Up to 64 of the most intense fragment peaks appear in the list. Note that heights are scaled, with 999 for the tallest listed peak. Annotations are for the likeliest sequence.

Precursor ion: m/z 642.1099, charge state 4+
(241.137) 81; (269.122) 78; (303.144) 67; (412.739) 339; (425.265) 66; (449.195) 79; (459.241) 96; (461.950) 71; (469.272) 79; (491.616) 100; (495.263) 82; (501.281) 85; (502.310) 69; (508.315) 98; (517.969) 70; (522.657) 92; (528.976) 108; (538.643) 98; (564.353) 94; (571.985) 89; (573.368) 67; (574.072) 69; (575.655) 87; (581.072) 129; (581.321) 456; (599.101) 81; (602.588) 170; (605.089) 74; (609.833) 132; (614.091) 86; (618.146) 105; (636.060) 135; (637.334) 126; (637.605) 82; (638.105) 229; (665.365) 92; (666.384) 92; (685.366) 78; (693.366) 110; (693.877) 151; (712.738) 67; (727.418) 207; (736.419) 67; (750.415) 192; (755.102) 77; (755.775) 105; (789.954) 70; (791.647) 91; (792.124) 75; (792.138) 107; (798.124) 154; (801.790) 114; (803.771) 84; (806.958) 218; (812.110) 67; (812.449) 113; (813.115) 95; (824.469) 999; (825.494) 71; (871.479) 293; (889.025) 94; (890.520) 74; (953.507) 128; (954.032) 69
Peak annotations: 564.353 [y4] | 727.418 [y5] | 824.469 [y6] | 412.739 [y6++] | 953.507 [y7] | 889.025 [y14++] | 755.102 [y18+++] | 798.124 [y19+++] | 459.241 [b7++] | 637.334 [b10++] | 693.877 [b11++] | 750.415 [b12++] | 806.958 [b13++] | 871.479 [b14++] | 581.321 [b14+++] | 812.110 [b19+++] | 685.366 [b11-NH3++] | 637.605 [precursor-H2O++++] | 812.449 [b19+++ M+1]
Leading candidate: (ac)-MEKTKEKAERILLEPYRYLL - very strong, 99%
Monoisotopic mass: 2564.4036 Da | Precursor error: +2.7 ppm | Bond coverage: 12 of 19 | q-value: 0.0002 | From protein: Geranylgeranyl pyrophosphate synthase (Ggps1, Q9WTN0) | Residues: 1-20 | Stretches of unproven order: K3-E6, A8-R10, R17-L19

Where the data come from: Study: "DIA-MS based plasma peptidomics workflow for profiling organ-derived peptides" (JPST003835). The sample was obtained from Mus musculus. Conditions of this sample: material: cerebellum; extract: endogenous peptide extract. Keep in mind that nobody digested this sample with a protease before measuring it. These spectra were measured on timsTOF HT.